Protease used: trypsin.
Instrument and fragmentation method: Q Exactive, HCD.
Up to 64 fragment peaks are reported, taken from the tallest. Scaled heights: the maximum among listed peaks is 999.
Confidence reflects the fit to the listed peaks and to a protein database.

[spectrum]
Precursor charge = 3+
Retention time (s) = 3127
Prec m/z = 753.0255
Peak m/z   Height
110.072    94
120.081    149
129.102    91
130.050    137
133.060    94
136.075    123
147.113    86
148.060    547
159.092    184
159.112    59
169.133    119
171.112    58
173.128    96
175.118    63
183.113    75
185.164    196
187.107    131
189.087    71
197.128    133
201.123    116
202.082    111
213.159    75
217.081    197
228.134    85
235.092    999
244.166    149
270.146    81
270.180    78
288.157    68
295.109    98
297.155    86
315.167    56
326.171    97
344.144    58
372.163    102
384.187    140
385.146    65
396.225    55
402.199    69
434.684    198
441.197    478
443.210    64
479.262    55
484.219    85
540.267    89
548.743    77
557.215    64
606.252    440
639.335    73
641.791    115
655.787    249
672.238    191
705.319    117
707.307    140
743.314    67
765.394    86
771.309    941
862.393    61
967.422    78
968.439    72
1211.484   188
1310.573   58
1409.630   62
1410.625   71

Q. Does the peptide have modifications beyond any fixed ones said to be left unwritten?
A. Reportable modification: yes; oxidation on M3.

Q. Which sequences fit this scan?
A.
- SGM(ox)HQDVPVEDVVINSVTVSE | almost certain

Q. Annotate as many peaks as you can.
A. 235.092: y2 | 771.309: b7 | 148.060: y1 | 441.197: int(PVED) | 606.252: b11^2+ | 655.787: b12^2+ | 434.684: b8^2+ | 217.081: y2-H2O | 185.164: int(VI-CO) | 672.238: b6 | 1211.484: b11 | 707.307: b7-CH4SO | 130.050: y1-H2O | 197.128: int(VP) | 187.107: int(SV) | 169.133: int(VP-CO) | 705.319: b13^2+ | 201.123: int(VT) | 202.082: int(NS) | 326.171: int(PVE) | 173.128: int(VT-CO) | 110.072: imm. H | 540.267: int(PVEDV) | 297.155: int(INS-H2O) | 228.134: int(IN) | 484.219: b9^2+ | 270.146: int(SVT-H2O) | 967.422: b9 | 548.743: b10^2+ | 183.113: int(VT-H2O) | 213.159: int(VI) | 639.335: int(PVEDVV) | 1410.625: b13 isotope | 402.199: int(NSVT) | 288.157: int(SVT) | 743.314: a7 | 443.210: int(VEDV) | 557.215: b5 | 1409.630: b13 | 862.393: b16^2+ | 159.112: int(SV-CO) | 1310.573: b12 | 344.144: int(VED) | 315.167: int(INS)